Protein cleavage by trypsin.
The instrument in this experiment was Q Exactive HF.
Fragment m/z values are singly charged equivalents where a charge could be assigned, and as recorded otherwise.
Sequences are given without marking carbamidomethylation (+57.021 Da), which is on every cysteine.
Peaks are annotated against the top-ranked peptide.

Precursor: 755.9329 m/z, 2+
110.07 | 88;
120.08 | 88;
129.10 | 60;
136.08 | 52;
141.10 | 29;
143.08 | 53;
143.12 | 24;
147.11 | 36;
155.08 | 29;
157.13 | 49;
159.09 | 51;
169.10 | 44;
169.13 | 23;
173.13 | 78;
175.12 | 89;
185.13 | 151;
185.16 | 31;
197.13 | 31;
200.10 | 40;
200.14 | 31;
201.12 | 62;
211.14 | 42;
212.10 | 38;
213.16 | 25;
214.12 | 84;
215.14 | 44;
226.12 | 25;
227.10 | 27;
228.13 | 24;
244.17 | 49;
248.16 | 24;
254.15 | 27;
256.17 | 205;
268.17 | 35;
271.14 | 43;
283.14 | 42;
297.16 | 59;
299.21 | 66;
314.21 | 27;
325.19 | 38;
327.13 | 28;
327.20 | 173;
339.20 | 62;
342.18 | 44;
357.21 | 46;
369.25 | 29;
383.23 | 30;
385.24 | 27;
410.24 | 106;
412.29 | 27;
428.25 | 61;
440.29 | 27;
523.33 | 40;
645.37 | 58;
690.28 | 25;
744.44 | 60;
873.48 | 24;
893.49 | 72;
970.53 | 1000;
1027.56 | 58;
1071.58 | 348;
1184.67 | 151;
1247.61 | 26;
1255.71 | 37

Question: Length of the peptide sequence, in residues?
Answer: The peptide has 15 residues.

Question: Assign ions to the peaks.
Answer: 175.12 is y1, 645.37 is y6, 744.44 is y7, 873.48 is y8, 970.53 is y9, 1071.58 is y10, 1184.67 is y11, 1255.71 is y12, 185.13 is b2, 256.17 is b3, 327.20 is b4, 440.29 is b5, 523.33 is b6-H2O, 157.13 is a2, 299.21 is a4, 412.29 is a5, 143.08 is internal AA, 173.13 is internal VT-CO, 197.13 is internal LT-H2O, 200.14 is internal LN-CO, 201.12 is internal VT, 214.12 is internal AAA, 215.14 is internal LT, 227.10 is internal PE, 228.13 is internal LN, 357.21 is internal AALT, 383.23 is internal ALTP

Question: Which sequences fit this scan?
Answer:
1) LAAALTPEVTAALNR, 0.99

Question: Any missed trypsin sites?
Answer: The peptide contains none.

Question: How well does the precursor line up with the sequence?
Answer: By calculation the m/z is 755.9330, which means an error of -0.2 ppm.